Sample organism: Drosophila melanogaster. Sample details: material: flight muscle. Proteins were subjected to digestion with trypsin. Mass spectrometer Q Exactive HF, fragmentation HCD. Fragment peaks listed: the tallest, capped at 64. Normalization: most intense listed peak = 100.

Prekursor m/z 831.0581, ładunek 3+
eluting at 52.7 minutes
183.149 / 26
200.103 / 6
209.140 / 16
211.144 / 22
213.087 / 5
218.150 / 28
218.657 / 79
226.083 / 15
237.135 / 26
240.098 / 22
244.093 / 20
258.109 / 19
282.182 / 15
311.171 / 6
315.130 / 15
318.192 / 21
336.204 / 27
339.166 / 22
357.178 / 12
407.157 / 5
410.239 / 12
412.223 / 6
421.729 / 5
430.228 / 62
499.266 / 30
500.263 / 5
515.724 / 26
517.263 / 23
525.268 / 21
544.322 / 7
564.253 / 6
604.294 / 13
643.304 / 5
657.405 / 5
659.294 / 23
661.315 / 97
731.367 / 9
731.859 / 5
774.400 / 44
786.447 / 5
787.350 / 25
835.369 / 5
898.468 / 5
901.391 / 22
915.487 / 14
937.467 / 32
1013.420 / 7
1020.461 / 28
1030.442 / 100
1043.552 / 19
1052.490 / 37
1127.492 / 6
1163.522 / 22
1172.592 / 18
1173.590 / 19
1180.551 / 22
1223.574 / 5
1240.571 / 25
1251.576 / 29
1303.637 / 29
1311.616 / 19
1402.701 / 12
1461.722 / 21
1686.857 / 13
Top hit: HVVYC(cam)QNEPLAQDYLGSSPDAK (99%)
Elemental formula: C108H163N29O37S | Calculated mass: 2490.1485 Da | Backbone bonds with an ion: 18 of 21 | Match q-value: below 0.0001 | Species: Drosophila melanogaster | Neutral mass: 2490.152 Da
Ion assignments: 218.150: y2, 430.228: y4, 517.263: y5, 604.294: y6, 661.315: y7, 774.400: y8, 937.467: y9, 1052.490: y10, 1180.551: y11, 1251.576: y12, 1461.722: y14, 731.367: y14^2+, 237.135: b2, 336.204: b3, 499.266: b4, 659.294: b5, 787.350: b6, 901.391: b7, 1030.442: b8, 515.724: b8^2+, 1127.492: b9, 564.253: b9^2+, 1240.571: b10, 1311.616: b11, 412.223: y4-H2O, 643.304: y7-H2O, 1163.522: y11-NH3, 318.192: b3-H2O, 1013.420: b8-NH3, 209.140: a2, 183.149: int. PL-CO, 200.103: int. AQ, 211.144: int. PL, 213.087: int. PD, 226.083: int. NE-H2O, 244.093: int. NE, 282.182: int. PLA, 315.130: int. AQD, 407.157: int. QDY, 410.239: int. PLAQ, 525.268: int. PLAQD